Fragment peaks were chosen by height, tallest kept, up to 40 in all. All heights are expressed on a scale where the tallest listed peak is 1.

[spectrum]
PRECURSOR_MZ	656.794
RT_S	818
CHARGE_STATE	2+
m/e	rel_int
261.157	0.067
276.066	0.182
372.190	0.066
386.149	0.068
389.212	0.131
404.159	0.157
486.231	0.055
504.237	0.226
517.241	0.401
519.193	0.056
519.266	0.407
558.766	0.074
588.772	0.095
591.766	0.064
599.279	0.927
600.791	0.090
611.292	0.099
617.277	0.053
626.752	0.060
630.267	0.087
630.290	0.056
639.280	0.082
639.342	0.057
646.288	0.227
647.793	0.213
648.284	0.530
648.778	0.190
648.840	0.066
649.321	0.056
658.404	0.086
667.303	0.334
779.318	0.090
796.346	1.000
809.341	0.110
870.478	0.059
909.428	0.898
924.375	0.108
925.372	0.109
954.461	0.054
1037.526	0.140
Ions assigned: 261.157: y2 +NK; 389.212: y3 +Q; 504.237: y4 +D; 667.303: y5 +Y; 796.346: y6 +E; 909.428: y7 +I; 1037.526: y8 +K; 519.266: y8²⁺; 599.279: y9²⁺ +C[Carbamidomethyl]; 276.066: b2 +DC[Carbamidomethyl]; 404.159: b3 +K; 517.241: b4 +I; 646.288: b5 +E; 809.341: b6 +Y; 924.375: b7 +D; 372.190: y3-NH3; 486.231: y4-H2O; 779.318: y6-NH3; 386.149: b3-H2O; 647.793: precursor-H2O²⁺; 648.284: precursor-NH3²⁺; 925.372: b7 13C
Call: DC[Carbamidomethyl]KIEYDQNK
Est. probability: 99%
Modifications: carbamidomethylation on C2
Share of listed intensity explained: 82%
Cleavages seen: 8 of 9
Observed mass: 1311.573 Da
Order taken from the database: N9-K10

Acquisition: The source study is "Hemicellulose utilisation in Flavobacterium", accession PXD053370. Sample species: Flavobacterium sp. F52. Cultures harvested at mid-late growth, lysed by boiling in LDS buffer, single SDS-PAGE gel band excised, reduced/alkylated, trypsin digested; nanoLC-ESI-MS/MS on Orbitrap Fusion, 60 min gradient, 25 cm column; MaxQuant LFQ. Experimental condition: material: whole cells; medium: minimal A medium with glucose. Proteins were digested with trypsin. Instrument used: Orbitrap Fusion.